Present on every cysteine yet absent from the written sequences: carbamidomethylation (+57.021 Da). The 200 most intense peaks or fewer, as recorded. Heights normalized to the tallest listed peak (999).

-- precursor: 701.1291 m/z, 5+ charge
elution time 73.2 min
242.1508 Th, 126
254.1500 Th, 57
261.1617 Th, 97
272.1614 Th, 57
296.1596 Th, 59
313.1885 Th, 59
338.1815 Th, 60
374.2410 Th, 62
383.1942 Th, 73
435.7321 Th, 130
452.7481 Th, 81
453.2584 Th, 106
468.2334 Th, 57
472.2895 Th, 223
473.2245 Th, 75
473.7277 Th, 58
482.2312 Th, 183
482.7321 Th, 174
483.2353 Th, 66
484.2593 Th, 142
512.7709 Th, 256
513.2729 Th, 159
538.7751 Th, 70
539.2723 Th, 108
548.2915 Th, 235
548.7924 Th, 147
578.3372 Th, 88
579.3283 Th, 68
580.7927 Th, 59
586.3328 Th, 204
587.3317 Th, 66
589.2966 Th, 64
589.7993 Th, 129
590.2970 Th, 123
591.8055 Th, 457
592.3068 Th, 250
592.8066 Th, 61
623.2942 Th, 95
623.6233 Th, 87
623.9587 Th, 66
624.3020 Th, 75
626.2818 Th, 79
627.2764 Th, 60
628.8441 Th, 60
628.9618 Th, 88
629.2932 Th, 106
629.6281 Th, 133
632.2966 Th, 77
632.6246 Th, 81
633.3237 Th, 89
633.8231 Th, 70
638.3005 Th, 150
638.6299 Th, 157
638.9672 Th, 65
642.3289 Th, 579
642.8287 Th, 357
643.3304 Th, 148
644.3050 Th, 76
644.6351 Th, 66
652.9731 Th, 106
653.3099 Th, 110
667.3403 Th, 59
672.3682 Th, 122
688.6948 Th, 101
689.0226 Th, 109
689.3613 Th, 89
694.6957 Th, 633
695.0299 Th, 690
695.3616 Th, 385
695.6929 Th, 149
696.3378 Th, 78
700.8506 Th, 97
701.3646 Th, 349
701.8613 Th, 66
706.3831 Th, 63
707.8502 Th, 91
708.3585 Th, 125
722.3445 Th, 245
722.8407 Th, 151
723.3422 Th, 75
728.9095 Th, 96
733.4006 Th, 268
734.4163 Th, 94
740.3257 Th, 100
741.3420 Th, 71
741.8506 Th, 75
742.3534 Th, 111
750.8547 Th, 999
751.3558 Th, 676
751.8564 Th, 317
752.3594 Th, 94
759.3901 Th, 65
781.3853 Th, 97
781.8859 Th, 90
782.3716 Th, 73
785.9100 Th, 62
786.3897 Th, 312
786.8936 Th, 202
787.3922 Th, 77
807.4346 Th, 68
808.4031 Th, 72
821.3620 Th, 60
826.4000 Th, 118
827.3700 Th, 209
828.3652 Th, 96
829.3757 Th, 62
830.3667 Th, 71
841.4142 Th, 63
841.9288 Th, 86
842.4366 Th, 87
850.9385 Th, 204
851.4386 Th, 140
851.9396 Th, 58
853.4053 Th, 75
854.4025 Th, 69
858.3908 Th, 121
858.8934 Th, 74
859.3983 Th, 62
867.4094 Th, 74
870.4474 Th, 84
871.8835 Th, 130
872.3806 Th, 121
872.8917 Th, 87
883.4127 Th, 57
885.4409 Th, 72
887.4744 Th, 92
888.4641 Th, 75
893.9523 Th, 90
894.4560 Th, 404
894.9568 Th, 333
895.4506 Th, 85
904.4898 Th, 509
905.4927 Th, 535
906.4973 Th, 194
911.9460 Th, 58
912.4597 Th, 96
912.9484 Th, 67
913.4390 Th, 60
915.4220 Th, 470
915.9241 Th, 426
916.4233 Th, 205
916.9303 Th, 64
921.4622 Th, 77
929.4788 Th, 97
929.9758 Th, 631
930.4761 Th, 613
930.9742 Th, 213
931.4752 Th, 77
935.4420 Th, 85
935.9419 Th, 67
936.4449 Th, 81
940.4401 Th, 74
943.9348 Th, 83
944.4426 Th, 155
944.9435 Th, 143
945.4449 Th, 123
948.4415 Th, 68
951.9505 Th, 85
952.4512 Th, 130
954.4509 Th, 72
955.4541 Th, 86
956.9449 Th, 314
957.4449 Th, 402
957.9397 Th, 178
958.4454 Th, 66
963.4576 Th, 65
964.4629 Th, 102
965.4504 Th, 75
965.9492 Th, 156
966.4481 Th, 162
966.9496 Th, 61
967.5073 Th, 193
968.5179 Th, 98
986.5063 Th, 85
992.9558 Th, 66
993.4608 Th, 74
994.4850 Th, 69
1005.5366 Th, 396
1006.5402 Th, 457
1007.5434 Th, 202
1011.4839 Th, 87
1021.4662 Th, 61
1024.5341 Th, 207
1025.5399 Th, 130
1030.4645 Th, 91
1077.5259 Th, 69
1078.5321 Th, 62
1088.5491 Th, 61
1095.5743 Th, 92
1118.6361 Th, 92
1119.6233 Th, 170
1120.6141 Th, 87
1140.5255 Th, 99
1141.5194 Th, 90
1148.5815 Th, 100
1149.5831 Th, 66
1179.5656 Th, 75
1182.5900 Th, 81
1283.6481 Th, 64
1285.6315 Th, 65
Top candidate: GLTEGLHGFHVHEFGD[Dehydrated]NTAGCTSAGPHFNPLSR (likely)
Peak assignments:
| m/z | ion |
|---|---|
| 254.1500 | b3-H2O |
| 272.1614 | b3 |
| 383.1942 | b8^2+ |
| 435.7321 | y7^2+ |
| 472.2895 | y4 |
| 484.2593 | y8^2+ |
| 512.7709 | y9^2+ |
| 513.2729 | y9^2+ M+1 |
| 548.2915 | y10^2+ |
| 548.7924 | y10^2+ M+1 |
| 586.3328 | y5 |
| 587.3317 | y5 M+1 |
| 591.8055 | y11^2+ |
| 592.3068 | y11^2+ M+1 |
| 592.8066 | y11^2+ M+2 |
| 633.3237 | y12-H2O^2+ |
| 633.8231 | y12-H2O^2+ M+1 |
| 642.3289 | y12^2+ |
| 642.8287 | y12^2+ M+1 |
| 643.3304 | y12^2+ M+2 |
| 644.3050 | b18^3+ |
| 644.6351 | b18^3+ M+1 |
| 707.8502 | b13^2+ |
| 708.3585 | b7 |
| 722.3445 | y13^2+ |
| 722.8407 | y13^2+ M+1 |
| 723.3422 | y13^2+ M+2 |
| 733.4006 | y6 |
| 740.3257 | b21^3+ |
| 741.8506 | y14-H2O^2+ |
| 742.3534 | y14-NH3^2+ |
| 750.8547 | y14^2+ |
| 751.3558 | y14^2+ M+1 |
| 751.8564 | y14^2+ M+2 |
| 752.3594 | y14^2+ M+3 |
| 781.3853 | b14^2+ |
| 781.8859 | b14^2+ M+1 |
| 858.3908 | b16^2+ |
| 858.8934 | b16^2+ M+1 |
| 859.3983 | b16^2+ M+2 |
| 870.4474 | y7 |
| 894.4560 | b9-H2O |
| 912.4597 | b9 |
| 915.4220 | b17^2+ |
| 915.9241 | b17^2+ M+1 |
| 916.4233 | b17^2+ M+2 |
| 916.9303 | b17^2+ M+3 |
| 956.9449 | b18-H2O^2+ |
| 957.4449 | b18-NH3^2+ |
| 957.9397 | b18-NH3^2+ M+1 |
| 958.4454 | b18-NH3^2+ M+2 |
| 965.9492 | b18^2+ |
| 966.4481 | b18^2+ M+1 |
| 966.9496 | b18^2+ M+2 |
| 967.5073 | y8 |
| 968.5179 | y8 M+1 |
| 992.9558 | b19-NH3^2+ |
| 993.4608 | b19-NH3^2+ M+1 |
| 1006.5402 | y9-H2O |
| 1007.5434 | y9-H2O M+1 |
| 1021.4662 | b20-NH3^2+ |
| 1024.5341 | y9 |
| 1025.5399 | y9 M+1 |
| 1095.5743 | y10 |
| 1148.5815 | b11 |
| 1149.5831 | b11 M+1 |
| 1182.5900 | y11 |
| 1283.6481 | y12 |
| 1285.6315 | b12 |

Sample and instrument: Taxonomy: Homo sapiens. The sample: time: 7 h; method: label-free. Digest: trypsin. Dissociation method: HCD.